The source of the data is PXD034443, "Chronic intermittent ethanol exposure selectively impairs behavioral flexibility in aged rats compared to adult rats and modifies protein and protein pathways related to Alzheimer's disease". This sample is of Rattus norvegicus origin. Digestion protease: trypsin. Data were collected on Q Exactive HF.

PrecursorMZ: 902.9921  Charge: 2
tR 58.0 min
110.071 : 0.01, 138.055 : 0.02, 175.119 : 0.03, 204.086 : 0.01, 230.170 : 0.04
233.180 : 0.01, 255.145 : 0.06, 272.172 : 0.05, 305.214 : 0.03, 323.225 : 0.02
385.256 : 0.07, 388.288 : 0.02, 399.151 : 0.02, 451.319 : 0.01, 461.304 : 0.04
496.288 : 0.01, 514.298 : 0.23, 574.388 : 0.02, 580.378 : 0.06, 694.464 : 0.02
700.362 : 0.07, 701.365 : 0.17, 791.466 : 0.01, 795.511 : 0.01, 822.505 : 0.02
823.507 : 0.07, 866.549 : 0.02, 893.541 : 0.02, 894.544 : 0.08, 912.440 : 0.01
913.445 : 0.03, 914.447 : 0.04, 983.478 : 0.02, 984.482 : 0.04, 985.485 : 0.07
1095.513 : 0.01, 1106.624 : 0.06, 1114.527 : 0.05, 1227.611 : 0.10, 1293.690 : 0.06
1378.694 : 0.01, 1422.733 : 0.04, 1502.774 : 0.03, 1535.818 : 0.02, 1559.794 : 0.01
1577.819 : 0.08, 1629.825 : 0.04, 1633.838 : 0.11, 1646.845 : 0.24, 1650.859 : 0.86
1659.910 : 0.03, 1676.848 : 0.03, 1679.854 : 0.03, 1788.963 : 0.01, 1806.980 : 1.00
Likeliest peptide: FK[+304.2071]LEAPDADELPR
How sure: near certain, 99%
Alternatives: -
Modifications: a TMTpro tag on K2
Molecular formula: C75[13C]7H130N18[15N]2O25
Mass error: +0.3 ppm
Intensity explained: 16%
Protein: Aconitate hydratase, mitochondrial (Aco2, Q9ER34)
Protein's organism: Rattus norvegicus
Residues the ladder does not order: F1-K2, L3-E4, P6-D7, A8-D9
Explained peaks: 175.119 y1; 272.172 y2; 385.256 y3; 514.298 y4; 700.362 y6; 912.440 y8; 983.478 y9; 580.378 b2; 822.505 b4; 893.541 b5; 255.145 y2-NH3; 496.288 y4-H2O; 305.214 tag ion